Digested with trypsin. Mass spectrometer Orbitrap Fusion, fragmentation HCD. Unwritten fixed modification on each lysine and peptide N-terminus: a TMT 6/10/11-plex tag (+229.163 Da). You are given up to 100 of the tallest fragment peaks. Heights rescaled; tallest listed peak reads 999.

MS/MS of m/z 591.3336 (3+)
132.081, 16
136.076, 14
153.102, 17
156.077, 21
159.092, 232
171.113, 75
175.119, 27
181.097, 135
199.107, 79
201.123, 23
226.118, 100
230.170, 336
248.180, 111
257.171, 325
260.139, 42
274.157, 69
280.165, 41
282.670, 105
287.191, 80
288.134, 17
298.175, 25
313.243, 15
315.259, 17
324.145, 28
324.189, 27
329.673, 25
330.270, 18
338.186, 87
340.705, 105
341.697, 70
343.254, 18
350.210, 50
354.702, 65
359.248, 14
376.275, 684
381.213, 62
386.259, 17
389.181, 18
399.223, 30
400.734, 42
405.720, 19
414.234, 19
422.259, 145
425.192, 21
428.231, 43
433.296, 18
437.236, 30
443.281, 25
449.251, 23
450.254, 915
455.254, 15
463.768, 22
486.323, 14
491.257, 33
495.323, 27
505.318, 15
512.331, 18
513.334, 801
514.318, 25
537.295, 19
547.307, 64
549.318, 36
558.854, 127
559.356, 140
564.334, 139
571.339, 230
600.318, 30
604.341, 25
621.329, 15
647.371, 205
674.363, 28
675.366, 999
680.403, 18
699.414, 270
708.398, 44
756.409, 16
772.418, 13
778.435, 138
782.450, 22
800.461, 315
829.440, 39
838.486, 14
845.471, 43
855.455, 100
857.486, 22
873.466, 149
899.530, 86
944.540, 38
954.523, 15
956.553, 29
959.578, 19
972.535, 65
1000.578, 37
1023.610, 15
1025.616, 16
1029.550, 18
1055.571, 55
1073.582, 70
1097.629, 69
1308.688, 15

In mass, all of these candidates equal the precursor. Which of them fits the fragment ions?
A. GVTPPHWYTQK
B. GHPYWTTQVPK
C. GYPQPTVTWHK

The answer is GYPQPTVTWHK, option C.

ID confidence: 99%
Marked peaks:
376.275: y1
513.334: y2
257.171: y2 2+
699.414: y3
350.210: y3 2+
800.461: y4
400.734: y4 2+
899.530: y5
1000.578: y6
1097.629: y7
549.318: y7 2+
287.191: b1
450.254: b2
547.307: b3
675.366: b4
772.418: b5
873.466: b6
972.535: b7
1073.582: b8
359.248: y1-NH3
495.323: y2-H2O
341.697: y3-NH3 2+
782.450: y4-H2O
604.341: y8-H2O 2+
855.455: b6-H2O
954.523: b7-H2O
1055.571: b8-H2O
422.259: a2
647.371: a4
845.471: a6
944.540: a7
171.113: PT-CO internal
181.097: PT-H2O internal
199.107: PT internal
201.123: TV internal
226.118: PQ internal
260.139: TW-CO internal
280.165: PTV-H2O internal
288.134: TW internal
298.175: PTV internal
324.145: WH internal
389.181: YPQ internal
399.223: PTVT internal
425.192: TWH internal
136.076: Y immonium
159.092: W immonium
230.170: tag ion